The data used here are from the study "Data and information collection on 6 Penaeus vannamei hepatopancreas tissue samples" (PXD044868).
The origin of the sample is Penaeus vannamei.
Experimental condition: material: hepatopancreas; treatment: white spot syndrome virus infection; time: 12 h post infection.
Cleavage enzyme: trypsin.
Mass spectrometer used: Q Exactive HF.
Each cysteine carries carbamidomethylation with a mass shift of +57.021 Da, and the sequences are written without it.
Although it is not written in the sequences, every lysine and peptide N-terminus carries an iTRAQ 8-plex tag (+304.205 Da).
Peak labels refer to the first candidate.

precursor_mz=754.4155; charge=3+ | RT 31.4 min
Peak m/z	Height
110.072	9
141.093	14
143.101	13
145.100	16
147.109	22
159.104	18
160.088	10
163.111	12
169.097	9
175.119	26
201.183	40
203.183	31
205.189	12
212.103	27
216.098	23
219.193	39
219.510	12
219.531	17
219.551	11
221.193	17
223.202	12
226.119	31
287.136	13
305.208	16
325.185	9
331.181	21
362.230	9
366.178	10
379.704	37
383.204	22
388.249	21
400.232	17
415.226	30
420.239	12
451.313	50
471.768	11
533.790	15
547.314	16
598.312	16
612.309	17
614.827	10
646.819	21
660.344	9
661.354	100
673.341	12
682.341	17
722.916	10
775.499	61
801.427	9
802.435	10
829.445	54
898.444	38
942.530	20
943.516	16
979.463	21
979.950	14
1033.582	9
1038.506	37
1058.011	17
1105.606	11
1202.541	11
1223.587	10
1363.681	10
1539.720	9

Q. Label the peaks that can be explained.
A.
| m/z | ion |
|---|---|
| 287.14 | int SQA |
| 325.19 | int PNI |
| 362.23 | b1 |
| 388.25 | y4++ |
| 451.31 | y1 |
| 547.31 | b3 |
| 661.35 | b4 |
| 775.50 | y4 |
| 829.45 | b6 |
| 942.53 | b7 |
| 1033.58 | y6 |

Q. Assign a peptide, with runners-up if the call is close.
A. GNANPAISQAEEPNIK
Confidence: 99%

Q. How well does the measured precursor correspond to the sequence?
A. The calculated m/z comes out at 754.4164, for an error of -1.2 ppm.